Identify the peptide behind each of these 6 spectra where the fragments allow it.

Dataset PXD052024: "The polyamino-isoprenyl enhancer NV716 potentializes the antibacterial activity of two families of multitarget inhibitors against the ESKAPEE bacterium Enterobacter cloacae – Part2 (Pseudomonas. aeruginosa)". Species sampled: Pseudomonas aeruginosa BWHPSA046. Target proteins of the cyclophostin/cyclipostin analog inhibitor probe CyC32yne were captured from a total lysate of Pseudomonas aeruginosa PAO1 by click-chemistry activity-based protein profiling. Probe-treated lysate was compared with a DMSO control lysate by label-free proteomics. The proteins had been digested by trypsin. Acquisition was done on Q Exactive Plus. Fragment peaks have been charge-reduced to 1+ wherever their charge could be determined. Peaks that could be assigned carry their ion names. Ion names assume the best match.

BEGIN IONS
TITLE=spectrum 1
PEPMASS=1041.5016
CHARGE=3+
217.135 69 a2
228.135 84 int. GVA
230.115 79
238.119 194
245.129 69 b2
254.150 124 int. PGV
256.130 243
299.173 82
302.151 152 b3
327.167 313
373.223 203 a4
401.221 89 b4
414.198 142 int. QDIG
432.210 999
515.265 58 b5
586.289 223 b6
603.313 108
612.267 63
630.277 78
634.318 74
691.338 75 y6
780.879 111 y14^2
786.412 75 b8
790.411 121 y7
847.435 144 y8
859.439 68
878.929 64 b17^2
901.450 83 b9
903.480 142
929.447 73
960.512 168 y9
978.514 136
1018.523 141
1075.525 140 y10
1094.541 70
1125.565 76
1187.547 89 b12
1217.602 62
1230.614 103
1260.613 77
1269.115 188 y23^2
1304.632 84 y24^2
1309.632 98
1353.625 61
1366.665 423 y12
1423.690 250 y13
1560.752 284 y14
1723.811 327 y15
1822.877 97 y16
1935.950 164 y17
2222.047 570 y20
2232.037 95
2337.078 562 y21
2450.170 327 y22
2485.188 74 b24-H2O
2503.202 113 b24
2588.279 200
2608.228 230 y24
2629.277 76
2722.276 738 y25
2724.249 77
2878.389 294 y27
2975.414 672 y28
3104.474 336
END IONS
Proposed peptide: FPGVNASIDGNDIVYHGYQDIGVAVSSD[Carbamidomethyl]R (55%); else FPGVNASIDGNDIVYH[Carbamidomethyl]GYQDIGVAVSSDR (10%)

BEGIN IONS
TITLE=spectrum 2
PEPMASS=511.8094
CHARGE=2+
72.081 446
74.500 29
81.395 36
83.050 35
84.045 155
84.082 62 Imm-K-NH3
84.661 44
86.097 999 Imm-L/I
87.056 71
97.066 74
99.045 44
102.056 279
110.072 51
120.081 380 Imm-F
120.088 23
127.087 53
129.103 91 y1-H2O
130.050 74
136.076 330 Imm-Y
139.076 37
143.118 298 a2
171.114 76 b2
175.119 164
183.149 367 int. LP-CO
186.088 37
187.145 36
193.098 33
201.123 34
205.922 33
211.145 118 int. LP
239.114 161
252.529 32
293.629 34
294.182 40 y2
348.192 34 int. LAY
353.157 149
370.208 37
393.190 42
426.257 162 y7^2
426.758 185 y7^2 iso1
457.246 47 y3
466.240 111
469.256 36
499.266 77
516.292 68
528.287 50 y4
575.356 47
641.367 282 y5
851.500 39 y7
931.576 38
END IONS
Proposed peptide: GLPILAYFK at M+1 (75%)

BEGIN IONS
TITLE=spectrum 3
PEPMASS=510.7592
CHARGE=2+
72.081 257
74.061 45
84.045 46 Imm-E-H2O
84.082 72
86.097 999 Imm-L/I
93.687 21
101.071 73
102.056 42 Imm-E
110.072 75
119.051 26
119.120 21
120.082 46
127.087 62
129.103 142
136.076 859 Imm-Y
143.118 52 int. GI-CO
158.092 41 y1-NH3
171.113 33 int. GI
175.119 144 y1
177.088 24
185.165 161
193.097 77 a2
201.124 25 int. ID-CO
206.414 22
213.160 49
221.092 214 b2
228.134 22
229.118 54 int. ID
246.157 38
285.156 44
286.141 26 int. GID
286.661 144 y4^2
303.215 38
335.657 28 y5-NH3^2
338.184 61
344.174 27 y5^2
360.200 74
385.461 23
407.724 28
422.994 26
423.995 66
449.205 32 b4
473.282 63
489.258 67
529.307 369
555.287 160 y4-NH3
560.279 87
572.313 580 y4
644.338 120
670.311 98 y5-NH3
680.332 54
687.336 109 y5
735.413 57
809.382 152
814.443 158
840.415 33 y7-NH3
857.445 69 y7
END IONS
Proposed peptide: YGIDPEK[Carbamyl]R (40%)

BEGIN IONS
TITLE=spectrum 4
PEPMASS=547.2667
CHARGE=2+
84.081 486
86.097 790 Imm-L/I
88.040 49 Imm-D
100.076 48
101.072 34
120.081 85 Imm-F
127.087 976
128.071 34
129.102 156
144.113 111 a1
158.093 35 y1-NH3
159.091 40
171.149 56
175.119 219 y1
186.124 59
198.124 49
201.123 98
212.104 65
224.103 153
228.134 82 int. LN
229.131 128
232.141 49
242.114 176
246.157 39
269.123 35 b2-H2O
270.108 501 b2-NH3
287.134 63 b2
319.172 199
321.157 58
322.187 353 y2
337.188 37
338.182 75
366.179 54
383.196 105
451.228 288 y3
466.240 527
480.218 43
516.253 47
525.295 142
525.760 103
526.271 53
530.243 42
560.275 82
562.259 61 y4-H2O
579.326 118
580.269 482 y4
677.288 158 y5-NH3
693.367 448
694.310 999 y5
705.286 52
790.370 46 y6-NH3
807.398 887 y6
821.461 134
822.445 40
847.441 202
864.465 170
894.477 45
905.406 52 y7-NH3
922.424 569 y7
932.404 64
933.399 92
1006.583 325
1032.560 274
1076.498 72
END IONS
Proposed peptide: K[Carbamyl]DLNEEFR (45%); else [Carbamyl]-KDLNEEFR (45%)

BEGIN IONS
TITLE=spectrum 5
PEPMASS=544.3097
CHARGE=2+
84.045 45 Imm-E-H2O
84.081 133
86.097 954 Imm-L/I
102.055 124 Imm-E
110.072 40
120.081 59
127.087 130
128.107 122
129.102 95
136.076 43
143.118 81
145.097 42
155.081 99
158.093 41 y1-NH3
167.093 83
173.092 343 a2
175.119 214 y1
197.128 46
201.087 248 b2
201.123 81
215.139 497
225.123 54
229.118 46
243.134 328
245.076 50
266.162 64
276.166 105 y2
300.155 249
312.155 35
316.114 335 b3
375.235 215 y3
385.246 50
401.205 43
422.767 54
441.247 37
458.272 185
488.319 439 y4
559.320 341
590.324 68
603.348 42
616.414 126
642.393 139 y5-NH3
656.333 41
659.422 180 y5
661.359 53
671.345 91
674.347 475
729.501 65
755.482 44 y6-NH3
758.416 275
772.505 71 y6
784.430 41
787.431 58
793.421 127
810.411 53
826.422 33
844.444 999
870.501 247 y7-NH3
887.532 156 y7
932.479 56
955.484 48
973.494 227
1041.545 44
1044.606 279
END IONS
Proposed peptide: AEDLK[Carbamyl]IVTR (90%)
Mods: carbamylation on K5
Elemental formula: C46H82N14O16
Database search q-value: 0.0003

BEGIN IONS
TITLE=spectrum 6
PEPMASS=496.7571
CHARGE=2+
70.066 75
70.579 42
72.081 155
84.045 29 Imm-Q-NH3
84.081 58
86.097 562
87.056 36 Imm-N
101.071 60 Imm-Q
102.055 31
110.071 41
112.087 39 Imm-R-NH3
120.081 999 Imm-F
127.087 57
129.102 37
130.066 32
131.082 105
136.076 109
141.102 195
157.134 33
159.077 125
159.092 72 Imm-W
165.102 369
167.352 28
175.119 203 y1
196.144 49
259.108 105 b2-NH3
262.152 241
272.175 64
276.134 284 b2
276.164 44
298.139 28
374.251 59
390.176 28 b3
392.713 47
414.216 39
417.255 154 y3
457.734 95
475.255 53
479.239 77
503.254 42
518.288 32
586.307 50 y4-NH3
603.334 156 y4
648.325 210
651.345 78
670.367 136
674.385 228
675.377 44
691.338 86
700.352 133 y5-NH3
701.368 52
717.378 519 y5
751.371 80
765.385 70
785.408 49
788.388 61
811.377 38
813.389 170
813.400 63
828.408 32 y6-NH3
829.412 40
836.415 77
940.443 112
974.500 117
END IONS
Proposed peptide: FQNWAK[Carbamyl]R (90%)
Mods: carbamylation on K6
Elemental formula: C45H65N15O11
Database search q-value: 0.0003